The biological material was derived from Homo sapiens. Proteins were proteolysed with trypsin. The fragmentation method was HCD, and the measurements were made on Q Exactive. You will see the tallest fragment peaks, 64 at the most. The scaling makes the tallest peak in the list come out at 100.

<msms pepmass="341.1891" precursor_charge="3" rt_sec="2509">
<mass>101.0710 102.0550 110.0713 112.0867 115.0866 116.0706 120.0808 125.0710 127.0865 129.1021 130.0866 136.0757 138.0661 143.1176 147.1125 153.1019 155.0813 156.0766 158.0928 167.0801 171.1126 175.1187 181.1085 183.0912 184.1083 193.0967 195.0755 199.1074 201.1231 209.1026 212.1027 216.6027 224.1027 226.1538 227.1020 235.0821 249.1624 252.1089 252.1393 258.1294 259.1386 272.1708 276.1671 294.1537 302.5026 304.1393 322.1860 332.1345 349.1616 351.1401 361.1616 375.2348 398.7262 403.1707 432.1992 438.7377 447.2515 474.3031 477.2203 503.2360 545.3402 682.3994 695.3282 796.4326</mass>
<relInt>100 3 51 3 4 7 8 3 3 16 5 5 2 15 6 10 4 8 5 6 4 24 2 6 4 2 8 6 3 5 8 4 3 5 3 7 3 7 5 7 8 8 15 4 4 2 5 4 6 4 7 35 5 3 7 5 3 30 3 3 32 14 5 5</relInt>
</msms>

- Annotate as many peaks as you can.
  175.1187 [y1] | 276.1671 [y2] | 375.2348 [y3] | 474.3031 [y4] | 545.3402 [y5] | 682.3994 [y6] | 398.7262 [y7^2] | 447.2515 [y8^2] | 477.2203 [b4] | 158.0928 [y1-17] | 259.1386 [y2-17] | 438.7377 [y8-17^2] | 101.0710 [a1] | 143.1176 [internal-AV-28] | 171.1126 [internal-AV] | 181.1085 [internal-HA-28] | 184.1083 [internal-PN-28] | 201.1231 [internal-VT] | 209.1026 [internal-HA] | 212.1027 [internal-PN] | 252.1089 [internal-NH] | 349.1616 [internal-PNH] | 110.0713 [immonium H] | 112.0867 [immonium R-17]

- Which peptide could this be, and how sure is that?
  [+57.0215]-APNHAVVTR
Confidence in the match: 85%
Other candidates: other (15%)

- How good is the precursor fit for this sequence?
  theoretical_mz=341.1894; error=-1.0 ppm.

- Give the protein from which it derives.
  Serotransferrin (TF, P02787), residues 601 to 609.

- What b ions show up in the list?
  b4.

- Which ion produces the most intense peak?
  The ion a1 accounts for m/z 101.0710: the first residue (A), charge 1+, minus CO.